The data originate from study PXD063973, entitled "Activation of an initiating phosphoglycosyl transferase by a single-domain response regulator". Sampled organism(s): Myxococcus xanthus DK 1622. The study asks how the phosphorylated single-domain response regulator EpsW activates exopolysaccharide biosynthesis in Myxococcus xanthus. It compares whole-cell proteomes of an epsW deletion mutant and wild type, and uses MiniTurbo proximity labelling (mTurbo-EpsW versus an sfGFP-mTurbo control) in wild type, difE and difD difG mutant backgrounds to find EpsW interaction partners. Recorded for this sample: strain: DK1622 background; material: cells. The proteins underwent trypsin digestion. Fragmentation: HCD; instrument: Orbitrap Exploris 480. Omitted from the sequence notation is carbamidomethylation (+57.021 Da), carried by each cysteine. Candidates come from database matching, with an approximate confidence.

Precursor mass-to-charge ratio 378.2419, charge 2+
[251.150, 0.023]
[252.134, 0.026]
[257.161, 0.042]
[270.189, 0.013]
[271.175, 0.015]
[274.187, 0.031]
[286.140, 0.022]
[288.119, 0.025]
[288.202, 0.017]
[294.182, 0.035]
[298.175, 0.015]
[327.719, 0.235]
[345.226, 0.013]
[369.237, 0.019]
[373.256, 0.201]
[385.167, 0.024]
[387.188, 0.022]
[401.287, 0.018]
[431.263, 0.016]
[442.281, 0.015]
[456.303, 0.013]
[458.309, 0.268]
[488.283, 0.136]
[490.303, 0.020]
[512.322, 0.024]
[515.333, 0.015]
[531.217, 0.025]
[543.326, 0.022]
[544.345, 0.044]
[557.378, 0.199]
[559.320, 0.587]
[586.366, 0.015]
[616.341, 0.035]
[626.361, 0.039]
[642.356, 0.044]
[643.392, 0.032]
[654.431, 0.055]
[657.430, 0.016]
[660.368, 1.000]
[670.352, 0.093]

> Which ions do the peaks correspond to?
y2+ (288.20), y3+ (401.29), y4+ (458.31), y5+ (557.38), y6+ (654.43), y6++ (327.72), b3+ (298.18), y2-NH3+ (271.18), prec-H2O++ (369.24)

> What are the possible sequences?
TPVGILR
How sure: 0.98
Close rivals: none close